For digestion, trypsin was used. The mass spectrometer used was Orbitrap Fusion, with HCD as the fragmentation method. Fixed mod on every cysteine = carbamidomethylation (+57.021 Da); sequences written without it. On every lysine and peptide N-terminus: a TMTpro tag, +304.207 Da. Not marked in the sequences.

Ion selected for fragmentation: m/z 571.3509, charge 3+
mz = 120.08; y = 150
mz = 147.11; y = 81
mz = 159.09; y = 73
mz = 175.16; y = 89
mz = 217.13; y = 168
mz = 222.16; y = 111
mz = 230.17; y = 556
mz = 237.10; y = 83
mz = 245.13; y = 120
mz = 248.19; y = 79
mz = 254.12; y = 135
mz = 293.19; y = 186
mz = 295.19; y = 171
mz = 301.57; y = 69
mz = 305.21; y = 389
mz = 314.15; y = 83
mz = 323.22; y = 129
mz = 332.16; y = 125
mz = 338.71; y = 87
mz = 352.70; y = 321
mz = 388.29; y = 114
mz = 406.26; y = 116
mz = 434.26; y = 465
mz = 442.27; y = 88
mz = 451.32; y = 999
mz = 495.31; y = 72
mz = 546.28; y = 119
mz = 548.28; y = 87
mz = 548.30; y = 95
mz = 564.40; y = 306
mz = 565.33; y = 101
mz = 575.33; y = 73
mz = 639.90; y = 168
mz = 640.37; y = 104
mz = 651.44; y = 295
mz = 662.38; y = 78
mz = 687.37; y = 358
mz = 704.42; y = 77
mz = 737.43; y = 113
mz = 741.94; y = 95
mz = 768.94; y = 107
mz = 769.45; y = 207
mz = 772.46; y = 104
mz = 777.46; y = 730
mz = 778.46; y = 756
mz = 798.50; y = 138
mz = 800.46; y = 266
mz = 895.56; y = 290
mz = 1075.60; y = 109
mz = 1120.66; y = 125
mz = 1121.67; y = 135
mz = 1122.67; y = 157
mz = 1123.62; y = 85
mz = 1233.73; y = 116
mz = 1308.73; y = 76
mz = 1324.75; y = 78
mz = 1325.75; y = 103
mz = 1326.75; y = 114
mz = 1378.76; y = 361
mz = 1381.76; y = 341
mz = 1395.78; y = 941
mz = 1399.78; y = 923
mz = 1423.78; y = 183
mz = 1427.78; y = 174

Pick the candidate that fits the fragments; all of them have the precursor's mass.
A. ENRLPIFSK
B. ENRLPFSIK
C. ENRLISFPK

Select B (ENRLPFSIK). b and y ions matched in the spectrum: 7 for A, 9 for B and 6 for C.

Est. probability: 0.99
Fragment ions: immonium F 120.08; cleaved tag 305.21; PFS-18 internal 314.15; PFS internal 332.16; b3^2 352.70; a1 406.26; b1 434.26; y1 451.32; b2 548.30; y2 564.40; y8^2 639.90; y3 651.44; b3-17 687.37; y4 798.50; b4-17 800.46; y5 895.56